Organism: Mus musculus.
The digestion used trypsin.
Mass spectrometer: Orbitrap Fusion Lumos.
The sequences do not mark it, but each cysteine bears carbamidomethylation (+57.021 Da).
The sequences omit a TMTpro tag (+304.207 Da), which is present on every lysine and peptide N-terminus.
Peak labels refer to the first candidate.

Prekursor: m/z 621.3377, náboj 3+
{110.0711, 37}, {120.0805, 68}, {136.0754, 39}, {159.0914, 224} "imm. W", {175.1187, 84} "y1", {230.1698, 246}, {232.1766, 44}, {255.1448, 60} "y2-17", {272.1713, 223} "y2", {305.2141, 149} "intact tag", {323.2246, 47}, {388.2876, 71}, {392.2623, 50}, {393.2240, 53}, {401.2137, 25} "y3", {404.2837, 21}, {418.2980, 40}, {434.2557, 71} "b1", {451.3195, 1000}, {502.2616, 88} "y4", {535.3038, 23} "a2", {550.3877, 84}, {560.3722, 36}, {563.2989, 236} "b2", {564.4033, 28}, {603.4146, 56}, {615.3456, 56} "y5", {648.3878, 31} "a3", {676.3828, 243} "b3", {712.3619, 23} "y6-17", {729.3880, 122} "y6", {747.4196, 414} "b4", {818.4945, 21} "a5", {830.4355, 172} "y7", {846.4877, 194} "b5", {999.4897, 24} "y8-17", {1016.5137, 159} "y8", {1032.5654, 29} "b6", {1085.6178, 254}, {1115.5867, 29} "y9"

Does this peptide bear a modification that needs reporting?
No, none.

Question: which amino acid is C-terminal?
R, that is, arginine.

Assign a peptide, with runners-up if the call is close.
EEIAVWTNLTEPR (99%)